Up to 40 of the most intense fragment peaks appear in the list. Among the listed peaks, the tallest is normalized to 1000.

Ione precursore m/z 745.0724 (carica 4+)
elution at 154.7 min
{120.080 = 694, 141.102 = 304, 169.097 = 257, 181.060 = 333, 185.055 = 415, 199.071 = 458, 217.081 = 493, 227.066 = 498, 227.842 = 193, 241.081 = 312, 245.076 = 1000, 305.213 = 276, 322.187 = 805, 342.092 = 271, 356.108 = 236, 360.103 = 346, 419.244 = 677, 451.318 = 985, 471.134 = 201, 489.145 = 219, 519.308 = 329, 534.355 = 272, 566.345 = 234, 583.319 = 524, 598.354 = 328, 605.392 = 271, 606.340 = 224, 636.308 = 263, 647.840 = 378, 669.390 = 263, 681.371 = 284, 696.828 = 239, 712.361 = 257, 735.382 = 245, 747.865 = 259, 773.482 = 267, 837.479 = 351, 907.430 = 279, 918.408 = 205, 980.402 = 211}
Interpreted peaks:
y_1+	451.318
y_5++	419.244
y_5+	837.479
y_2+	598.354
tag ion	305.213
y_2-CH4SO+	534.355
y_3-CH4SO+	605.392
y_5-CH4SO+	773.482
y_3+	669.390
Suggested sequence: [TMTpro]-EEDDEDEDEDEDEIEPAAM[Oxidation]K[TMTpro] [0.60]

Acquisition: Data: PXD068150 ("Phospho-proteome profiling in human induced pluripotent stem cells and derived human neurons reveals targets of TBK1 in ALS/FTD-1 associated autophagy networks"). Sampled organism(s): Homo sapiens. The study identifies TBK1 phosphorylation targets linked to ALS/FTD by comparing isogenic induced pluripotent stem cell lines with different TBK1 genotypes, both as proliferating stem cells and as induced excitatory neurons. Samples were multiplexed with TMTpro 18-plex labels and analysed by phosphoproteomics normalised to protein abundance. Recorded for this sample: method: TMTpro 18-plex, Orbitrap HCD MS2. The sample was digested using trypsin. Precursors were fragmented using HCD.